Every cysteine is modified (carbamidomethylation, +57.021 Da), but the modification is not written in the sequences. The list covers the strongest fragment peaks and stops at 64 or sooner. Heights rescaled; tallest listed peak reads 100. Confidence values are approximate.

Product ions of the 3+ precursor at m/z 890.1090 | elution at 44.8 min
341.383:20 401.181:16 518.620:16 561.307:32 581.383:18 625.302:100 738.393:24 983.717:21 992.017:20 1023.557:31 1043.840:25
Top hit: DVWPSNEEVAQVVQYSVLPSM(+15.99)FK (confidence 60%)
Neutral mass: 2667.305 Da
Labelled peaks: b3 = 401.181 | y5-CH4SO = 561.307 | y5 = 625.302 | y6 = 738.393 | y9-CH4SO = 1023.557

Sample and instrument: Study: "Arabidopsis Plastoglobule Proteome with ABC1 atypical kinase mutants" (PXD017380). Origin (species): Arabidopsis thaliana. Sample conditions: strain: Col-0; time: 2.5 weeks growth; medium: soil, 16 hour photoperiod. Digestion of the proteins employed trypsin. The data come from Q Exactive.